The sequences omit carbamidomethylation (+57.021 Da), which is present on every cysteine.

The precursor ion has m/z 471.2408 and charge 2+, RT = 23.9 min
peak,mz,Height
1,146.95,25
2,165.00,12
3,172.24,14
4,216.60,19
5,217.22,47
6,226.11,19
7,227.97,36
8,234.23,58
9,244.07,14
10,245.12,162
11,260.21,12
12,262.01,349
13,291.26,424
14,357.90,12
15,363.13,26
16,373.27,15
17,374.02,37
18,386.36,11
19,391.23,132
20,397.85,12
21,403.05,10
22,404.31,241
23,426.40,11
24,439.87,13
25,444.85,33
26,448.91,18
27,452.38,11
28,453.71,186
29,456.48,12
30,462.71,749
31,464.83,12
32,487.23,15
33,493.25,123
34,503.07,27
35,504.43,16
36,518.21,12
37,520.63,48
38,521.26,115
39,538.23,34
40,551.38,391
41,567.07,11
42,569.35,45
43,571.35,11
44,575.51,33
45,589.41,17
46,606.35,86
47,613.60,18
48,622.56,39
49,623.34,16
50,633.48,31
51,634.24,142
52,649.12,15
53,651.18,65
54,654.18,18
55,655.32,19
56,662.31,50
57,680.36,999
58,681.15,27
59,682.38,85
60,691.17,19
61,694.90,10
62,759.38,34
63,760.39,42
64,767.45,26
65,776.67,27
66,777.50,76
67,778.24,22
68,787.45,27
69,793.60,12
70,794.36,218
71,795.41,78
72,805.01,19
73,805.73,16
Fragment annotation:
* 291.26 = y3 +GSK
* 404.31 = y4 +I
* 551.38 = y5 +F
* 680.36 = y6 +E
* 794.36 = y7 +N
* 262.01 = b2 +FN
* 391.23 = b3 +E
* 538.23 = b4 +F
* 795.41 = b7 +IGS
* 217.22 = y2-NH3
* 662.31 = y6-H2O
* 245.12 = b2-NH3
* 521.26 = b4-NH3
* 633.48 = b5-H2O
* 634.24 = b5-NH3
* 363.13 = a3
* 767.45 = a7
* 462.71 = parent-H2O++
Proposed peptides:
1) FNEFIGSK [99%]
Theoretical neutral mass: 940.4654 Da
Mass error: +1.7 ppm
Intensity explained: 72%
Bonds covered: 6 of 7
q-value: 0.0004
Protein: 6,7-dimethyl-8-ribityllumazine synthase (ribH, A0A1F2PIK7)
Position in protein: 22-29
Residues whose order the peaks leave open: G6-S7

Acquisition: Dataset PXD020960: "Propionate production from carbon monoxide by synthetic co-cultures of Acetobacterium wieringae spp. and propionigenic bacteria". The study covers Acetobacterium wieringae and Anaerotignum neopropionicum DSM 3847. Sample details: strain: Acetobacterium wieringae strain JM + Anaerotignum neopropionicum DSM 3847; material: cell pellet; treatment: carbon monoxide with 20 mM acetate; medium: basal medium with 1 mM formate, 0.1 g/L yeast extract, 20 mM acetate, CO/N2/CO2 (50:30:20) headspace; time: day 15; extract: SDS lysate, in-gel trypsin digest; fraction: gel slice 1. Enzymatic digestion was performed using trypsin. The measurements used LTQ Orbitrap as the mass spectrometer and CID for fragmentation. The fragment scans are low resolution (about ±0.5 m/z).